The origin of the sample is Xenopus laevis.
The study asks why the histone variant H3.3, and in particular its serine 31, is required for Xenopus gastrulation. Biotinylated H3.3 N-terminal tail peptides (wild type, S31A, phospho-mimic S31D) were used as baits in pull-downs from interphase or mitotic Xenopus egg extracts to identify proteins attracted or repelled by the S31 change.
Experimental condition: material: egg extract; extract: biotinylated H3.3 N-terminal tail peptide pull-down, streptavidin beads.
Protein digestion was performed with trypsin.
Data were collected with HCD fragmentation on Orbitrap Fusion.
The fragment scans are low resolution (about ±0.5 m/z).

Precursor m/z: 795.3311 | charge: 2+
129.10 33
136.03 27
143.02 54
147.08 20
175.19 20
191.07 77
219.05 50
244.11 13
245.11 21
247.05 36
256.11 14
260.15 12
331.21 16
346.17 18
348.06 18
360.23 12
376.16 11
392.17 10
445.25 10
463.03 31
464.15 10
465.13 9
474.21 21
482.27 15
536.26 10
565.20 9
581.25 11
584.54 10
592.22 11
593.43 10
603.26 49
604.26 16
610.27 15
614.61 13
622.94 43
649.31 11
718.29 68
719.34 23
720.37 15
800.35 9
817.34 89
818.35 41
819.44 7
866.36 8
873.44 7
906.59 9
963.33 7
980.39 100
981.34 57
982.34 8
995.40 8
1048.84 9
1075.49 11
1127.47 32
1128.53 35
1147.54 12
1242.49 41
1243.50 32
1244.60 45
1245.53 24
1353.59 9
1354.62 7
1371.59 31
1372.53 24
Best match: SMEDFYVDENGQR (near certain)
Share of listed intensity explained: 61%
Bonds covered: 10 of 12
Assignments: y8 (980.39), y7 (817.34), a2 (191.07), y6 (718.29), y8 iso1 (981.34), b2 (219.05), y5 (603.26), y7 iso1 (818.35), y10 (1242.49), y9 (1127.47), y10 iso1 (1243.50), b4 (463.03), y11 (1371.59), Imm-Y (136.03), y11 iso1 (1372.53), y6 iso1 (719.34), y4 (474.21), y1 (175.19), b3 (348.06), y5 iso1 (604.26), b5 (610.27), y3 (360.23), b5-H2O (592.22), b4-H2O (445.25), b4 iso1 (464.15), y7-NH3 (800.35), y11-H2O (1353.59), y8-NH3 (963.33), y11-H2O iso1 (1354.62)